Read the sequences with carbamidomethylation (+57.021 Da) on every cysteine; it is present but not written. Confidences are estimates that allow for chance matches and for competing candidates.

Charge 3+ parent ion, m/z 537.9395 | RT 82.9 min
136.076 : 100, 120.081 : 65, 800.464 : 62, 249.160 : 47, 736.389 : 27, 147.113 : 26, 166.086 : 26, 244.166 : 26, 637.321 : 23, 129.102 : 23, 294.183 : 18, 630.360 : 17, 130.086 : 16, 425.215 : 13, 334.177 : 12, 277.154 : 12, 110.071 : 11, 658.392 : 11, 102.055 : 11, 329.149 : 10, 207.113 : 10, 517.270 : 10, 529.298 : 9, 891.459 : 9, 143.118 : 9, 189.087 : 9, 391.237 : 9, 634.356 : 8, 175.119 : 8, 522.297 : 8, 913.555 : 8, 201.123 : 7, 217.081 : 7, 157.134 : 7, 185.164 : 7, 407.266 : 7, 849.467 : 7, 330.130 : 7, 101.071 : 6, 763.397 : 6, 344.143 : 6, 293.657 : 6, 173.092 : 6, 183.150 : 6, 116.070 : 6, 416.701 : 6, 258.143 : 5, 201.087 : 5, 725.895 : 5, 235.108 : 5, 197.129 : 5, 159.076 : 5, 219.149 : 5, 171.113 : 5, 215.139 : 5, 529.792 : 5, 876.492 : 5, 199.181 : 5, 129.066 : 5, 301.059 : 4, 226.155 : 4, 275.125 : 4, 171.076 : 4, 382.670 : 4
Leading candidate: STGFTNLGAEGSVFPK
Estimated confidence: 90%
Modified residues: none
Calculated monoisotopic mass: 1610.7940 Da
Share of listed intensity explained: 27%
Bond coverage: 7 of 15
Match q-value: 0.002
Taxon: Homo sapiens
Stretches of unproven order: S1-T2, G3-L7, G8-A9, G11-V13
What each peak is:
102.055  immonium E
120.081  immonium F
129.102  y1-H2O
130.086  y1-NH3
147.113  y1
171.076  b2-H2O
189.087  b2
226.155  y2-H2O
244.166  y2
334.177  int(SVF)
391.237  y3
634.356  y6
763.397  y7
891.459  y9

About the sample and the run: Species in the dataset: Homo sapiens and Mus musculus. Recorded for this sample: material: pancreatic islets. Proteins were digested with trypsin. Data were collected with HCD fragmentation on Q Exactive.